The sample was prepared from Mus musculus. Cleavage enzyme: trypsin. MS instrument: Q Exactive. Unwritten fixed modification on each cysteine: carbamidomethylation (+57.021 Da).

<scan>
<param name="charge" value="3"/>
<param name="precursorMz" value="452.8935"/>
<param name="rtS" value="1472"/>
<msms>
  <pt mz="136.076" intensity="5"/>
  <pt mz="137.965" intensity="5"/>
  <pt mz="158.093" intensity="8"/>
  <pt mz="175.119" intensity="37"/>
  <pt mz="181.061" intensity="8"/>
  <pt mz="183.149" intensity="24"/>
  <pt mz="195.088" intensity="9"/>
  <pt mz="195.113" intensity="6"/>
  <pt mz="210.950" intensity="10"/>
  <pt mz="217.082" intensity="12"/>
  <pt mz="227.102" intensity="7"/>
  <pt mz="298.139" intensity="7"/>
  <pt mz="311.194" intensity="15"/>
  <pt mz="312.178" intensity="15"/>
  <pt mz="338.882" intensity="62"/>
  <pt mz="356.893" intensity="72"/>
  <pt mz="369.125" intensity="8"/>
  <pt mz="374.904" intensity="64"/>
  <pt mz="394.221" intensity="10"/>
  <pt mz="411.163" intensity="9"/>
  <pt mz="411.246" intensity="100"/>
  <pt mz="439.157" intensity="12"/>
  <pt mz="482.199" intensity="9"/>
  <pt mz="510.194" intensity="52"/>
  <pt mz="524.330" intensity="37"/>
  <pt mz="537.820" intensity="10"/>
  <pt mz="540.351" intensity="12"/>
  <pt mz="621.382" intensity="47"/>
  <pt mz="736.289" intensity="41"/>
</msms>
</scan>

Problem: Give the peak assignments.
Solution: 175.119 y1 | 312.178 y2 | 411.246 y3 | 524.330 y4 | 621.382 y5 | 311.194 y5++ | 439.157 b4 | 510.194 b5 | 736.289 b7 | 158.093 y1-NH3 | 394.221 y3-NH3 | 217.082 a2 | 411.163 a4 | 482.199 a5 | 195.088 GH internal | 227.102 PE internal | 298.139 APE internal

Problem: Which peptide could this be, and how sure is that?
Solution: DEGHAPEPIVHR
Estimated probability: 0.99

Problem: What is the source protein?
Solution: Cardiomyopathy-associated protein 5 (Cmya5, Q70KF4), residues 597 to 608.